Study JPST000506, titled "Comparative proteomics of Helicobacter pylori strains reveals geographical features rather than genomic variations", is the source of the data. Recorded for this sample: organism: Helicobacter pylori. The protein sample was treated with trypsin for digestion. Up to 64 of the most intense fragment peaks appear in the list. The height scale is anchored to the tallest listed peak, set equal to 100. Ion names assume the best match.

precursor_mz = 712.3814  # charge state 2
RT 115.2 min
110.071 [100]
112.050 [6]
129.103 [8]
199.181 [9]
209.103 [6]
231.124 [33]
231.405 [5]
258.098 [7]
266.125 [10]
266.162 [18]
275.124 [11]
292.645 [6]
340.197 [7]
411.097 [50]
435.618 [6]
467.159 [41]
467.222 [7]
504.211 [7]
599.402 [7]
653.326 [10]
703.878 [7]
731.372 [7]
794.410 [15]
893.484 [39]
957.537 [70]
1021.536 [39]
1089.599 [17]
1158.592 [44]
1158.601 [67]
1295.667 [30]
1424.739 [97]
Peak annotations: 110.071 -> imm H; 266.125 -> int(HQ); 266.162 -> b2; 275.124 -> int(HH); 703.878 -> prec-NH3 2+; 794.410 -> y8; 893.484 -> y9; 1021.536 -> y10; 1158.601 -> y11; 1295.667 -> y12
Best candidate: KHHQVSIAFSGGR
Certainty: 90%
Modifications: none | Elemental formula: C62H98N22O17 | Error: +0.2 ppm | Share of listed intensity explained: 43% | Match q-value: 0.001 | Protein: 6-phosphogluconolactonase (pgl, A0A2T6VCV1)